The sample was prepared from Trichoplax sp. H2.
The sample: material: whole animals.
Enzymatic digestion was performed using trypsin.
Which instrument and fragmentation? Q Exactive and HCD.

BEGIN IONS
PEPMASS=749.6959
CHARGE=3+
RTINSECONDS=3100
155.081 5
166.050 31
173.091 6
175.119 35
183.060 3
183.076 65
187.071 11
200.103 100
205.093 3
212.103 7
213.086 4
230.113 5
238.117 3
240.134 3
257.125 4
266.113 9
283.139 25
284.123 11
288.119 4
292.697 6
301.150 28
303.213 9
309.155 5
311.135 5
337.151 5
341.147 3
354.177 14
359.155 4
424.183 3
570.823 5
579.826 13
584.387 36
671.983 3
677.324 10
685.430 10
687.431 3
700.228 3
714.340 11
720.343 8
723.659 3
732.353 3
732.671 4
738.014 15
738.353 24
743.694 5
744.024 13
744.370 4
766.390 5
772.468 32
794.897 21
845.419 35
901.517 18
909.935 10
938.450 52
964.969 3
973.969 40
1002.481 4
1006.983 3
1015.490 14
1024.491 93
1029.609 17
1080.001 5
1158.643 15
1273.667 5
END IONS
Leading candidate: AQTAGETGEEDEKESTPALKR, 0.99
Modifications: none
Elemental formula: C91H151N27O39
Precursor error: -0.2 ppm
Matched intensity: 81%
Residues whose order the peaks leave open: A1-Q2, P17-L19
Fragment matches:
internal-TA-18 155.081
internal-TA 173.091
y1 175.119
b2-17 183.076
internal-GE 187.071
b2 200.103
internal-QT-18 212.103
internal-QT 230.113
b3-18 283.139
b3-17 284.123
internal-GET 288.119
y5^2+ 292.697
b3 301.150
y2 303.213
b4-18 354.177
internal-TAGE 359.155
y10-18^2+ 570.823
y10^2+ 579.826
y5 584.387
y6 685.430
parent-18^3+ 743.694
parent-17^3+ 744.024
y13^2+ 766.390
y7 772.468
y14^2+ 794.897
y15^2+ 845.419
y8 901.517
y16^2+ 909.935
y17^2+ 938.450
y18-18^2+ 964.969
y18^2+ 973.969
y19-18^2+ 1015.490
y19^2+ 1024.491
y9 1029.609
y20-17^2+ 1080.001
y10 1158.643
y11 1273.667